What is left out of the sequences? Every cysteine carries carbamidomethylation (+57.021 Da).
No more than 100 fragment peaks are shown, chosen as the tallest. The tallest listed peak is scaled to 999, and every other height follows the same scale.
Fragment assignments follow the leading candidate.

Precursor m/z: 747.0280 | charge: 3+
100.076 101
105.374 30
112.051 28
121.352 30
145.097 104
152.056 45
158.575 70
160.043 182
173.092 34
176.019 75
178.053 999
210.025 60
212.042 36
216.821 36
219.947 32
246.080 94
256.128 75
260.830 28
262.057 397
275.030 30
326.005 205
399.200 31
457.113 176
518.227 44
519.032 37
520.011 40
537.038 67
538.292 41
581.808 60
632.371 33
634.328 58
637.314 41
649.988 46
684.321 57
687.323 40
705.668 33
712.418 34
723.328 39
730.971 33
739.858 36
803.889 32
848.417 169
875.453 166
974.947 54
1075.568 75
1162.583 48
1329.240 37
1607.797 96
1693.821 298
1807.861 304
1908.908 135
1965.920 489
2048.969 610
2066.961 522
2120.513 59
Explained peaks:
y5: 632.37
y7 +QD: 875.45
y9 +SI: 1075.57
y9++: 538.29
y10++ +S: 581.81
y14++: 803.89
y15 +S: 1693.82
y16 +N: 1807.86
y17 +T: 1908.91
y18 +G: 1965.92
y19 +T: 2066.96
b2 +AT: 173.09
y18-NH3++: 974.95
y19-H2O: 2048.97
b3-H2O: 256.13
a2: 145.10
Best match: ATTGTNSESDLSSIQDEIKSR - confident
Mods: none
Cleavages seen: 10 of 20
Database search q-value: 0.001
Protein: Flagellin (fliC, P04949)
Precursor neutral mass: 2238.062 Da
Peptide ends: one end was not made by the enzyme

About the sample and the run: Sample from Escherichia coli. The sample: strain: chi1488 (minicell-producing); material: minicells (cell poles); extract: anti-GFP pull-down of MS2-GFP-bound RNA, on-bead tryptic digest. Cleavage enzyme: trypsin. Acquired on Q Exactive Plus. Fragments with a clear isotope pattern were recalculated as singly charged ions.